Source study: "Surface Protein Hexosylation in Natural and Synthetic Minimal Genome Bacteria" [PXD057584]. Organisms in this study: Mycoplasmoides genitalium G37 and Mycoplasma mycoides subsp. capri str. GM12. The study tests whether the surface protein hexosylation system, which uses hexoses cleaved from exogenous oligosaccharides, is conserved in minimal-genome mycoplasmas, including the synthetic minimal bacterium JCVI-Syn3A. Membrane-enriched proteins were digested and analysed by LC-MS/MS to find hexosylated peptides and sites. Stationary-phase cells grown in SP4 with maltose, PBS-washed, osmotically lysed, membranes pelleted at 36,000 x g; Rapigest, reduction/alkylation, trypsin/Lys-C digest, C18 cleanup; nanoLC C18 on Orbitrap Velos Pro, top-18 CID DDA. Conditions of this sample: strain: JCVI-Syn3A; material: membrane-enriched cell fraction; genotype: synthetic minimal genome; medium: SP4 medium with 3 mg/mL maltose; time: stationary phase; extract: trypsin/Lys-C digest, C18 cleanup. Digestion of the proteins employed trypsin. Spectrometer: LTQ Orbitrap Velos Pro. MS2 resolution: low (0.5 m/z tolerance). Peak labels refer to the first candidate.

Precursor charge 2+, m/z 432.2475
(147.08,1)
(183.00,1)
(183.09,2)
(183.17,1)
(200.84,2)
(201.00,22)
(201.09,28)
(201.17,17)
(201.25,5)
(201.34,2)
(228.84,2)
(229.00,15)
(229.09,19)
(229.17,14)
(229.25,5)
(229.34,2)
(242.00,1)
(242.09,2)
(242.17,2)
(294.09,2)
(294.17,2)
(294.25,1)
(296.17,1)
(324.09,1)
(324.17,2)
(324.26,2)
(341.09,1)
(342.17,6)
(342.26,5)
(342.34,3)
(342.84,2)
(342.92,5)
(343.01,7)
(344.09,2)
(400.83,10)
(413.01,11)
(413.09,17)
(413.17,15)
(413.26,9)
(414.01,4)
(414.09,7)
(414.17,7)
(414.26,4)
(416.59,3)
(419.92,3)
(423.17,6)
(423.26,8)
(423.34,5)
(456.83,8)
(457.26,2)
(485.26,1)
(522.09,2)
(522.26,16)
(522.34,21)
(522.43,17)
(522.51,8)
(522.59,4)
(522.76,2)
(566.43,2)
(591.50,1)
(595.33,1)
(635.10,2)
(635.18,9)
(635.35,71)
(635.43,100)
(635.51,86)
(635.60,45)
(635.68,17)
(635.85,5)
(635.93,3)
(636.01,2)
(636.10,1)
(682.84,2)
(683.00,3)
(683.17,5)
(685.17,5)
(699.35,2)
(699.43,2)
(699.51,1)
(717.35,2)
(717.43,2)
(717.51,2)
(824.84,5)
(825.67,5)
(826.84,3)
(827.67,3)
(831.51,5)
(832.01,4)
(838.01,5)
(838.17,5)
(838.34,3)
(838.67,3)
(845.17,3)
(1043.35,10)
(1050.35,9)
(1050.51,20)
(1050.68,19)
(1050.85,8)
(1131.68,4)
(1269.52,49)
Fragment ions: y4 522.34, y5 635.43, b2 229.09, b3 342.17, b4 457.26, b3-H2O 324.17, a2 201.09, p-H2O++ 423.26
Leading candidate: (ac)-SVIDIFK - 90%
Modifications: acetylation on the N-terminus
Molecular formula: C41H66N8O12
Bond coverage: 3 of 6
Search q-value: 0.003
Order not fixed by the main ion series: S1-V2, I5-K7